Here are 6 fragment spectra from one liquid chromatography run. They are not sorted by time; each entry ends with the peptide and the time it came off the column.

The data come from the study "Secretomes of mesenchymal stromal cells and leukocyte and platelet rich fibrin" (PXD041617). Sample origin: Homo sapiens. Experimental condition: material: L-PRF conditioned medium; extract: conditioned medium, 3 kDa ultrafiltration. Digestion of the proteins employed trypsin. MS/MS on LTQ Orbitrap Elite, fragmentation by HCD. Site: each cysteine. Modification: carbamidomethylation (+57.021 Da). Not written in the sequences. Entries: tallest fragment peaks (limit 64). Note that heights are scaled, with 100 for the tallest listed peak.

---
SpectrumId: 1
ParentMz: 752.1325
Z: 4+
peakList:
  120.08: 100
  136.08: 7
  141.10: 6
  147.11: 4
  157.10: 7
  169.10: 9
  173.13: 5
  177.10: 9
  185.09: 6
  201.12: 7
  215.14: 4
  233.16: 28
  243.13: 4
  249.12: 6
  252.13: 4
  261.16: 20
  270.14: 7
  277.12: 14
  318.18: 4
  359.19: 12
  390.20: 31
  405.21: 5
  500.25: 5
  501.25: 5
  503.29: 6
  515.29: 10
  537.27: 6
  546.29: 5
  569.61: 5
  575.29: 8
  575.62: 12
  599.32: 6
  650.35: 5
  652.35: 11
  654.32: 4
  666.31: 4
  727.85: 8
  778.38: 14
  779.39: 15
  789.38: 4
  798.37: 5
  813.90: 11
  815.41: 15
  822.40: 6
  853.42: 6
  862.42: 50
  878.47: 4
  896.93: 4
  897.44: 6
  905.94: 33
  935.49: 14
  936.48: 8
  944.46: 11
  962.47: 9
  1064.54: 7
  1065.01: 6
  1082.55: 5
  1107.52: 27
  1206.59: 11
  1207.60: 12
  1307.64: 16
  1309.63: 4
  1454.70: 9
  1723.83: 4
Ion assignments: 120.08 [imm. F]; 862.42 [y14++]; 905.94 [y15++]; 390.20 [b3]; 233.16 [a2]; 1107.52 [y8]; 261.16 [b2]; 1307.64 [y10]; 815.41 [y6]; 779.39 [b6]; 778.38 [y12++]; 935.49 [b8]; 277.12 [internal FE]; 359.19 [y3]; 1207.60 [y9 M+1]; 1206.59 [y9]; 652.35 [y5]; 813.90 [y13++]; 944.46 [y7]; 515.29 [y4]; 1454.70 [y11]; 962.47 [y16++]; 169.10 [internal PA]; 575.29 [y14+++]; 727.85 [y11++]; 201.12 [internal LS]; 1064.54 [y18++]; 136.08 [imm. Y]; 270.14 [internal PAT]; 157.10 [internal VG]; 897.44 [y15-NH3++]; 249.12 [internal TF]; 853.42 [y14-H2O++]; 141.10 [internal PA-CO]; 185.09 [internal SP]; 503.29 [b4]; 537.27 [internal FELF]; 650.35 [b5]; 405.21 [internal GFLS]; 1082.55 [b9]; 173.13 [internal LS-CO]; 896.93 [y15-H2O++]; 215.14 [internal EL-CO]; 252.13 [internal PAT-H2O]; 654.32 [y10++]; 318.18 [internal GFL]; 147.11 [y1]; 1723.83 [y14]; 243.13 [internal EL]; 878.47 [b7]
Putative peptide: IFELFEVGFLSPATFTVYEYHRPDK (prob. 99%)
Eluted at 153.6 min

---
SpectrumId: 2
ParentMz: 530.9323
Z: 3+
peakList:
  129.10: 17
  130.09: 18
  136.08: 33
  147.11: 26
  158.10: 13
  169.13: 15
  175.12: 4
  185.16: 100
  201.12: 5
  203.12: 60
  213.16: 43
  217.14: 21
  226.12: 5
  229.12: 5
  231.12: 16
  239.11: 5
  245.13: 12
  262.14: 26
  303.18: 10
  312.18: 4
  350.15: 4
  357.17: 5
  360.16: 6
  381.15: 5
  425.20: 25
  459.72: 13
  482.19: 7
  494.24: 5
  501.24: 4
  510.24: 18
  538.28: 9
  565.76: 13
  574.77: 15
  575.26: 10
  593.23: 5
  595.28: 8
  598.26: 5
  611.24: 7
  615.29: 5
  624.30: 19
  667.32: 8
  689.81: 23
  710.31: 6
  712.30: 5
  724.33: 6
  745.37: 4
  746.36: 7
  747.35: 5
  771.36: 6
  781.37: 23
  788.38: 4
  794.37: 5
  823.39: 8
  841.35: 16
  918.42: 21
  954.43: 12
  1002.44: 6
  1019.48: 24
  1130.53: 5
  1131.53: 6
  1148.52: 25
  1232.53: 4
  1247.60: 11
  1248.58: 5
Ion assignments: 185.16 [a2]; 203.12 [internal MV-CO]; 213.16 [b2]; 136.08 [imm. Y]; 147.11 [y1]; 262.14 [y2]; 425.20 [y3]; 1148.52 [y9]; 1019.48 [y8]; 781.37 [y6]; 689.81 [y11++]; 918.42 [y7]; 624.30 [y10++]; 510.24 [y8++]; 130.09 [y1-NH3]; 129.10 [y1-H2O]; 231.12 [internal MV]; 574.77 [y9++]; 565.76 [y9-H2O++]; 459.72 [y7++]; 1247.60 [y10]; 538.28 [y4]; 667.32 [y5]; 746.36 [y12++]; 360.16 [internal MVE]; 239.11 [internal TH]; 229.12 [internal VE]; 201.12 [internal VE-CO]; 381.15 [internal HNE]; 615.29 [y10-H2O++]; 501.24 [y8-H2O++]
Putative peptide: VLMVETHNEIYDK (prob. 99%)
Eluted at 46.1 min

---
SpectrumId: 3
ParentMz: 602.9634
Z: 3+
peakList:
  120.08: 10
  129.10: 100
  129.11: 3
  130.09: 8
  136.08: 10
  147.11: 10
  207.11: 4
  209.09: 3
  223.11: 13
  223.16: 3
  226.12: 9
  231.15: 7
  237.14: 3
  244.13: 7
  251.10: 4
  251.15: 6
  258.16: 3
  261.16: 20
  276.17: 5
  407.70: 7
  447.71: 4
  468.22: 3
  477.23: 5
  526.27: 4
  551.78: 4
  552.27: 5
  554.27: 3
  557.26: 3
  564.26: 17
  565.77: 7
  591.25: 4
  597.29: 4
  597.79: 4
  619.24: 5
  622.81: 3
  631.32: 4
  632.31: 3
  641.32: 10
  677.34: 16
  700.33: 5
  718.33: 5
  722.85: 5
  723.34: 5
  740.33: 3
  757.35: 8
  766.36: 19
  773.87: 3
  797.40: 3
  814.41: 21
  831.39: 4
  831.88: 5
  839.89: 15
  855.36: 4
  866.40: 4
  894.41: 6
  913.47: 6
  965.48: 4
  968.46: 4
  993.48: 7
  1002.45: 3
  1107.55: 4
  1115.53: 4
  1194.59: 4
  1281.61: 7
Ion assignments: 129.10 [y1-H2O]; 814.41 [y7]; 261.16 [y2]; 766.36 [y14++]; 564.26 [y5]; 677.34 [y6]; 839.89 [y15++]; 223.11 [internal SY-CO]; 147.11 [y1]; 641.32 [y12++]; 120.08 [imm. F]; 136.08 [imm. Y]; 757.35 [b7]; 130.09 [y1-NH3]; 407.70 [y7++]; 1281.61 [y12]; 993.48 [b9]; 244.13 [y2-NH3]; 565.77 [b10++]; 894.41 [b8]; 913.47 [y8]; 251.15 [internal HL]; 276.17 [b2]; 477.23 [y4]; 723.34 [y13++ M+1]; 722.85 [y13++]; 700.33 [b6]; 447.71 [b8++]; 965.48 [a9]; 1107.55 [y10]; 597.79 [y11++]; 1194.59 [y11]; 251.10 [internal SY]; 526.27 [b4]; 597.29 [prec-NH3+++]; 740.33 [b7-NH3]; 258.16 [b2-H2O]; 773.87 [b14++]; 632.31 [y12-H2O++]; 557.26 [b10-NH3++]; 237.14 [internal HV]; 223.16 [internal HL-CO]
Putative peptide: KFSYSSGHVHLSSENK (prob. 99%)
Eluted at 24.3 min

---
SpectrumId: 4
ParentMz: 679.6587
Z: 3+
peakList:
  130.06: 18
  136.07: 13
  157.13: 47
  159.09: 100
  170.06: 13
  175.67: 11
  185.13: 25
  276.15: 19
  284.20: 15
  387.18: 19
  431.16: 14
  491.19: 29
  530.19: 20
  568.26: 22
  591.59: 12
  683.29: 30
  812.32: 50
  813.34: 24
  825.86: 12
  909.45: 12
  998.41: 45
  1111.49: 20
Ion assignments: 159.09 [imm. W]; 157.13 [a2]; 998.41 [y7]; 683.29 [y5]; 491.19 [y7-NH3++]; 185.13 [b2]; 568.26 [y4]; 1111.49 [y8]; 276.15 [y2]; 387.18 [y3-H2O]; 284.20 [b3]; 136.07 [imm. Y]; 909.45 [b8-NH3]
Putative peptide: AIVWNNDLLWEDYEEK (prob. 99%)
Eluted at 131.1 min

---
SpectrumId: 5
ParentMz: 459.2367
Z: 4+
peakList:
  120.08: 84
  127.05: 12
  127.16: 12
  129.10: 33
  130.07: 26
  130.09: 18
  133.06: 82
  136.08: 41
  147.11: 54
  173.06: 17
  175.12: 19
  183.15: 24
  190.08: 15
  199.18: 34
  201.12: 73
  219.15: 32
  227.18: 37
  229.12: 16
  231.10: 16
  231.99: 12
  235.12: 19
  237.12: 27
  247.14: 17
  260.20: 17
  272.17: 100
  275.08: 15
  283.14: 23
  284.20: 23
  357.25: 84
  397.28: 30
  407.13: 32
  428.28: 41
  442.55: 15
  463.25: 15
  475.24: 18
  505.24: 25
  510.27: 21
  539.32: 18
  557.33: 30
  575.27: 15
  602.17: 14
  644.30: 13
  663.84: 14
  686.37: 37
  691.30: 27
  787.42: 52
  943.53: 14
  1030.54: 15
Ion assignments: 120.08 [imm. F]; 357.25 [y3]; 147.11 [y1]; 787.42 [y7]; 428.28 [y4]; 686.37 [y6]; 129.10 [y1-H2O]; 219.15 [a2]; 557.33 [y5]; 691.30 [b7]; 505.24 [b5]; 130.09 [y1-NH3]; 247.14 [b2]; 260.20 [y2]; 1030.54 [y10]; 463.25 [y9-H2O++]
Putative peptide: VFSNGADLSGVTEEAPLK (prob. 99%)
Eluted at 85.3 min

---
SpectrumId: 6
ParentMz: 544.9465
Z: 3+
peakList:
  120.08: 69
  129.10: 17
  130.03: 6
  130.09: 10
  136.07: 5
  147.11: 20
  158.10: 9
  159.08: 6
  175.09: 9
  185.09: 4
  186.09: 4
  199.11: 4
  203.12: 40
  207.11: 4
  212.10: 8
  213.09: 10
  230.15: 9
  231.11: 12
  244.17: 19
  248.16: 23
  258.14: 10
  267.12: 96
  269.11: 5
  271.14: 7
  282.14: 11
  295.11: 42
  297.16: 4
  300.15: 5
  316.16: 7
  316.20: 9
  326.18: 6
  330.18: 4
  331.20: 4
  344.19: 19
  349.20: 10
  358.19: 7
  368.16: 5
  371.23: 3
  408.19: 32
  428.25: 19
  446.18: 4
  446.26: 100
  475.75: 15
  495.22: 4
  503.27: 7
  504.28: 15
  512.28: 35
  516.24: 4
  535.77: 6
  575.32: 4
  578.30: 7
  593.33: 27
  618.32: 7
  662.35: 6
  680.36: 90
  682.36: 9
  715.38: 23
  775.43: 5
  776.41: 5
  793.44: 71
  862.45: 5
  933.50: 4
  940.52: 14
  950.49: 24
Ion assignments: 120.08 [imm. F]; 715.38 [y6]; 147.11 [y1]; 244.17 [y2]; 129.10 [y1-H2O]; 504.28 [y4]; 258.14 [b3]; 130.09 [y1-NH3]; 230.15 [a3]; 358.19 [y6++]; 618.32 [y5]; 159.08 [b2]; 862.45 [y7]; 136.07 [imm. Y]; 371.23 [b4]
Putative peptide: TGVITSPDFPNPYPK (prob. 99%)
Probably mixed in: M(+15.99)FLSFPTTK (2+, m/z 544.28): 248.16 [y2]; 295.11 [b2]; 408.19 [b3]; 446.26 [y4]; 495.22 [b4]; 593.33 [y5]; 680.36 [y6]; 793.44 [y7]; 940.52 [y8]
Eluted at 85.0 min